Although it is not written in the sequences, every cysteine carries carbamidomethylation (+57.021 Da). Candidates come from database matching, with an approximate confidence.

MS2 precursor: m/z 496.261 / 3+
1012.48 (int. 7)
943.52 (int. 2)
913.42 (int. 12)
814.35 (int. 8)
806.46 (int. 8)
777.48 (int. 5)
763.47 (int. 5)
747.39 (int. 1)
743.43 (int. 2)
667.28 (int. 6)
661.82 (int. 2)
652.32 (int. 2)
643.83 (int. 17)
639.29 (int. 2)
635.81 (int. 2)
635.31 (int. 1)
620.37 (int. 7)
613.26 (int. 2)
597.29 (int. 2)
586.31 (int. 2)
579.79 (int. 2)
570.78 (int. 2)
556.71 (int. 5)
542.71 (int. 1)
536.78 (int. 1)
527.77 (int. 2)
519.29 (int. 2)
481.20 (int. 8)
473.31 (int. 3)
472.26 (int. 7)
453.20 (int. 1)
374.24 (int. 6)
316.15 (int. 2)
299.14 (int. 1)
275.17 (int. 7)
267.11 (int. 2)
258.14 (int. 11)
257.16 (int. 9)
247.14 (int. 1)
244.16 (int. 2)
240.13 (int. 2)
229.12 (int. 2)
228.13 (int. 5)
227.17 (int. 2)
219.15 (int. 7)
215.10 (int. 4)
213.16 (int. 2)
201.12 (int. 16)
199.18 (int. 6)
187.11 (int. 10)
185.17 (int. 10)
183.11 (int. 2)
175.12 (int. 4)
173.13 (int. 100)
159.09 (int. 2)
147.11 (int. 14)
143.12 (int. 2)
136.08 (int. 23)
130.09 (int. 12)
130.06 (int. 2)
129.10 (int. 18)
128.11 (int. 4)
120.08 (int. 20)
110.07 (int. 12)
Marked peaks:
147.11 → y1
275.17 → y2
374.24 → y3
473.31 → y4
620.37 → y5
806.46 → y6
943.52 → y7
472.26 → y7++
536.78 → y8++
586.31 → y9++
643.83 → y10++
201.12 → b2
316.15 → b3
129.10 → y1-H2O
130.09 → y1-NH3
257.16 → y2-H2O
258.14 → y2-NH3
527.77 → y8-H2O++
635.31 → y10-NH3++
183.11 → b2-H2O
173.13 → a2
187.11 → internal DV-CO
215.10 → internal DV
219.15 → internal FV-CO
228.13 → internal VQ
229.12 → internal LD
247.14 → internal FV
267.11 → internal EH
481.20 → internal DVEH
110.07 → immonium H
120.08 → immonium F
159.09 → immonium W
ID: SLDVEHWFVVQK - firm
Modifications: none
Molecular formula: C70H103N17O19
Matched intensity: 71%
Backbone bonds with an ion: 10 of 11
Taxon: Nasonia vitripennis
Observed mass: 1485.761 Da
Stretches of unproven order: S1-L2

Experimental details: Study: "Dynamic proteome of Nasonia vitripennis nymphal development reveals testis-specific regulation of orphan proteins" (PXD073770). The sample is from Nasonia vitripennis. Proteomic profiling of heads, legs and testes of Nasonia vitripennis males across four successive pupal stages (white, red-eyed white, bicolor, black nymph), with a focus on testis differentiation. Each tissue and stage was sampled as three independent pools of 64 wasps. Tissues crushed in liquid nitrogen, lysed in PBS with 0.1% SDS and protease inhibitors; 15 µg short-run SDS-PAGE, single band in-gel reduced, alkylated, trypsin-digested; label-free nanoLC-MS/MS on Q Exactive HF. Digestion was done with trypsin. Mass spectrometer used: Q Exactive HF.